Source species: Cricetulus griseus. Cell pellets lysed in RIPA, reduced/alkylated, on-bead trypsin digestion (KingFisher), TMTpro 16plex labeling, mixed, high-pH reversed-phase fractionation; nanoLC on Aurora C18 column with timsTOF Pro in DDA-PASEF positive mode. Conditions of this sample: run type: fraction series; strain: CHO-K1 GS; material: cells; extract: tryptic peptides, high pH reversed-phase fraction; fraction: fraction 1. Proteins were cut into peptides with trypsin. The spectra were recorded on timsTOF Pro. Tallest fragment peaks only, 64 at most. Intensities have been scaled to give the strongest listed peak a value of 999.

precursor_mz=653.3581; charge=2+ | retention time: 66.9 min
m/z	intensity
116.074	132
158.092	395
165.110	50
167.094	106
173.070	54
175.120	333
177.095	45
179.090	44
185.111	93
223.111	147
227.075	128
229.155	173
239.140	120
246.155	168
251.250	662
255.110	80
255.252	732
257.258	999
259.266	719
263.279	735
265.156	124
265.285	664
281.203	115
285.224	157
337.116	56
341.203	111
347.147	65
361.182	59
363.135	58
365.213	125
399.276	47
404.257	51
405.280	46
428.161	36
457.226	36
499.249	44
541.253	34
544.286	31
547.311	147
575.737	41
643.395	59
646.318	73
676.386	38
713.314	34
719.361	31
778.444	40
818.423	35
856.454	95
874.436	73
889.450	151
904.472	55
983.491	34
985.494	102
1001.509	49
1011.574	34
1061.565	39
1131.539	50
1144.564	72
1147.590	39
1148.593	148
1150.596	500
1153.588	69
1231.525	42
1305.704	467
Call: (tmtpro)-QNLGLDDAR - 50%
Observed mass: 1304.702 Da
What each peak is:
175.120  y1+
246.155  y2+
361.182  y3+
646.318  y6+
547.311  b2+
158.092  y1-NH3+
405.280  a1+
1305.704  parent+